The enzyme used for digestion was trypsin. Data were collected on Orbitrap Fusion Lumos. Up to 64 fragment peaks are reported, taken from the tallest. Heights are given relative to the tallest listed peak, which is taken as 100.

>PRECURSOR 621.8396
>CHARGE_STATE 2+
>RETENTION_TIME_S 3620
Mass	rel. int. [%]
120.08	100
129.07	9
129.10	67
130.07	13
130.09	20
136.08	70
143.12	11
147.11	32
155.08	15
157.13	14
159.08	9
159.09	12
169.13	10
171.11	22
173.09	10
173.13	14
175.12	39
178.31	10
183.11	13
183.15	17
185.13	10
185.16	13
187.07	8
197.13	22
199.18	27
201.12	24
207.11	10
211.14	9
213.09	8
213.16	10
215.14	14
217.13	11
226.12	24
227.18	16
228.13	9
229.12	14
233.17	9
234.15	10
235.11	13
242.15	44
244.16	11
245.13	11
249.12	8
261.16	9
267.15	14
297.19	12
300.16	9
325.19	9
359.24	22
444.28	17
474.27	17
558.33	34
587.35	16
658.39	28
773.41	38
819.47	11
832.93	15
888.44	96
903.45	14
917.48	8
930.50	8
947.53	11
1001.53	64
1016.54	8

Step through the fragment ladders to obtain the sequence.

Since the precursor at m/z 621.8396 has charge 2+, its neutral mass is 1241.665 Da.

y ladder, starting at 19.018 for water plus a proton, read from the C-terminus:
y1 175.12: +156.10 = R
y3 359.24: +184.12 = possibly A + L/I
y4 474.27: +115.03 = tentatively D
y5 587.35: +113.08 = L/I
y6 658.39: +71.04 = A
y7 773.41: +115.02 = D
y8 888.44: +115.03 = D
y9 1001.53: +113.09 = L/I
From: last y ion; to: whole peptide (MH+); difference: 241.14 = possibly L/I + Q

b-ion ladder, read starting at the N-terminus, from a single proton (1.007):
b? 129.07: +128.06 = possibly Q, or A + G
b? 242.15: +113.08 = L/I

These singly charged ions give only part of the sequence: {128.06}LLDDAL{115.03}{184.12}R. L is written for L/I.

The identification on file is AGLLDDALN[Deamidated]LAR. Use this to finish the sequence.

- AG: calculated 128.059, observed 128.06
- N[Deamidated]: calculated 115.027, observed 115.03
- LA: calculated 184.121, observed 184.12
Whole peptide: calculated 1241.662 Da, measured 1241.665.

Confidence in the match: 99%
Peak assignments: b2+ = 129.07, y1+ = 175.12, b3+ = 242.15, internal DAL = 300.16, y3+ = 359.24, y4+ = 474.27, y5+ = 587.35, y6+ = 658.39, y7+ = 773.41, y8+ = 888.44, y9+ = 1001.53